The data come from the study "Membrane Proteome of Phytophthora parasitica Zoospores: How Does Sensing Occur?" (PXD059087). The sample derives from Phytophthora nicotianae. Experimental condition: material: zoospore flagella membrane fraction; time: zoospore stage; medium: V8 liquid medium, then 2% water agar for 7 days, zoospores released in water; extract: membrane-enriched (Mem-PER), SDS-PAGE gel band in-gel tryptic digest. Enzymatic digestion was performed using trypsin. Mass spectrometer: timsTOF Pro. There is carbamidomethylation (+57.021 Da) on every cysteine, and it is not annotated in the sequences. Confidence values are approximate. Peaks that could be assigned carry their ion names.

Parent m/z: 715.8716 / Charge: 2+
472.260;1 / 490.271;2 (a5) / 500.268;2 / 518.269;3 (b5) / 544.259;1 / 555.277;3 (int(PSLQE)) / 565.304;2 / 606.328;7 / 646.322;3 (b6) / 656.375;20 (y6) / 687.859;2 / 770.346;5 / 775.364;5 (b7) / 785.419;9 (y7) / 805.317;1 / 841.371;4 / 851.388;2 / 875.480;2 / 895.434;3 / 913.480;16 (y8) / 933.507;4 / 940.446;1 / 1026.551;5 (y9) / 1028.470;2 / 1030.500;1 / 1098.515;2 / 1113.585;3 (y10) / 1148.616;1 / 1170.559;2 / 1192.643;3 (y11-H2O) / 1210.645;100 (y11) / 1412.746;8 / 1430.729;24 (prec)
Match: GYPSLQEPAEIAR, 99%
Modified residues: none; Monoisotopic mass: 1429.7201 Da; Precursor error: +5.9 ppm; Matched intensity: 78%; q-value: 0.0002; Neutral mass: 1429.729 Da; Order taken from the database: G1-Y2, P8-R13